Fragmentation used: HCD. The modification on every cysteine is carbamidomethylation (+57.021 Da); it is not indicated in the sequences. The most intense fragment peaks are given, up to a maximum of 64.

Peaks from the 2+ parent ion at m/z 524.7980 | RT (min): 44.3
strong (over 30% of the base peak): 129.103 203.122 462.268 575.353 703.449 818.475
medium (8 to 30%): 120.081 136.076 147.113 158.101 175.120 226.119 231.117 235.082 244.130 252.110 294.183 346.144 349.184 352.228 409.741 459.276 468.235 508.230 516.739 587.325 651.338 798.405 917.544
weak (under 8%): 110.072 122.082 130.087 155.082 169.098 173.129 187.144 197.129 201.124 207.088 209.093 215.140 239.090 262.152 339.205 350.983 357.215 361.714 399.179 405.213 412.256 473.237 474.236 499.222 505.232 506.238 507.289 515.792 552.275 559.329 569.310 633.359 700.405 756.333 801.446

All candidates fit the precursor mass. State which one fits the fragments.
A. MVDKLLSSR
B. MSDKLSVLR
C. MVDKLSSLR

The answer is A. Matches among the b and y ions: 16 for A, 3 for B and 13 for C.

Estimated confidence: 99%
Labelled peaks: 173.129 [internal LS-CO], 175.120 [y1+], 201.124 [internal LS], 203.122 [a2+], 231.117 [b2+], 244.130 [internal DK], 262.152 [y2+], 346.144 [b3+], 349.184 [y3+], 352.228 [y6++], 357.215 [internal DKL], 409.741 [y7++], 459.276 [y8++], 462.268 [y4+], 474.236 [b4+], 515.792 [prec-H2O++], 559.329 [a5+], 569.310 [b5-H2O+], 575.353 [y5+], 587.325 [b5+], 700.405 [b6+], 703.449 [y6+], 801.446 [y7-NH3+], 818.475 [y7+], 917.544 [y8+]